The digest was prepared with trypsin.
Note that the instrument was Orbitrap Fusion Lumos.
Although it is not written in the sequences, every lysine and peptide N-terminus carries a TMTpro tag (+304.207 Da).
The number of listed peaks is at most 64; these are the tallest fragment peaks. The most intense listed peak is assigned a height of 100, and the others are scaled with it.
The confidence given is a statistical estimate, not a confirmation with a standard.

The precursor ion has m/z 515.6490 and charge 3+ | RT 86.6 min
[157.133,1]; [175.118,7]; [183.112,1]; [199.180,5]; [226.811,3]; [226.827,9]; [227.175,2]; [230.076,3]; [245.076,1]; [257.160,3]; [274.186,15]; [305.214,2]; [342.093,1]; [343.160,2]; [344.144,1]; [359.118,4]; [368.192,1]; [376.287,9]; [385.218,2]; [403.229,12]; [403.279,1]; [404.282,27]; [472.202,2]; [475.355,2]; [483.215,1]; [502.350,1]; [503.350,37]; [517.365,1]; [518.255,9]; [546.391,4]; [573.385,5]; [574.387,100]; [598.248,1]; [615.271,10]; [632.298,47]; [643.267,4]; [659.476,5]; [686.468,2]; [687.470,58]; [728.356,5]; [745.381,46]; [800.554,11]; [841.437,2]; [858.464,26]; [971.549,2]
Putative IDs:
1. VVAILLNDEVR, probability 99%
Modified residues: only the fixed ones
Elemental formula: C63[13C]7H122N16[15N]2O20
Theoretical neutral mass: 1543.9258 Da
Mass error: -0.4 ppm
Residues the ladder does not order: none
Peak assignments: y1 175.12 | y2 274.19 | y3 403.23 | y4 518.26 | y5 632.30 | y6 745.38 | y7 858.46 | y8 971.55 | b1 404.28 | b2 503.35 | b3 574.39 | b4 687.47 | b5 800.55 | y2-17 257.16 | y3-18 385.22 | y5-17 615.27 | y6-17 728.36 | y7-17 841.44 | a1 376.29 | a2 475.36 | a3 546.39 | a4 659.48 | int. IL-28 199.18 | int. IL 227.18 | int. ND 230.08 | int. DE 245.08 | int. LND 343.16 | int. DEV 344.14 | int. NDE 359.12 | int. LNDE 472.20 | cleaved tag 305.21